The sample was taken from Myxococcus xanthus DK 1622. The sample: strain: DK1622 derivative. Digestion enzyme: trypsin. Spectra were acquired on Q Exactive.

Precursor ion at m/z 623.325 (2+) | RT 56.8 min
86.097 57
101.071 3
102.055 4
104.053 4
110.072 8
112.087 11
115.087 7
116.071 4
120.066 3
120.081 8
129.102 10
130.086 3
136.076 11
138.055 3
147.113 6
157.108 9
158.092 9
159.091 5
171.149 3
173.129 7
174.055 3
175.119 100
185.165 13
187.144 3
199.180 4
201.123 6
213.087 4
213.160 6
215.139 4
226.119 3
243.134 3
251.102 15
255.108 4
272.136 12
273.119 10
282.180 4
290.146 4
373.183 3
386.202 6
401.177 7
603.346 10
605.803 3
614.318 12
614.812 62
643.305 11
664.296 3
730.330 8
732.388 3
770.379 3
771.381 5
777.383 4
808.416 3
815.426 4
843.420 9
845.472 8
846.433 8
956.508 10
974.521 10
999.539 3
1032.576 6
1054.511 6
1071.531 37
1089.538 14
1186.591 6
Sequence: RDELESLLDR
Confidence: very high, 99%
Modifications: none
Formula: C51H88N16O20
Calculated monoisotopic mass: 1244.6361 Da
Bonds covered: 9 of 9
Taxon: Myxococcus xanthus
Measured neutral mass: 1244.635 Da
Order not fixed by the main ion series: none
Annotation: 86.097 is immonium L/I, 102.055 is immonium E, 112.087 is immonium R-17, 157.108 is y(1)-18, 158.092 is y(1)-17, 173.129 is internal SL-28, 175.119 is y(1), 201.123 is internal SL, 215.139 is internal EL-28, 243.134 is internal EL, 255.108 is b(2)-17, 272.136 is b(2), 273.119 is y(2)-17, 290.146 is y(2), 373.183 is a(3), 386.202 is y(3)-17, 401.177 is b(3), 603.346 is y(5), 614.318 is precursor-18^2, 614.812 is precursor-17^2, 643.305 is b(5), 730.330 is b(6), 732.388 is y(6), 815.426 is a(7), 843.420 is b(7), 845.472 is y(7), 956.508 is b(8), 974.521 is y(8), 1054.511 is b(9)-17, 1071.531 is b(9), 1089.538 is y(9)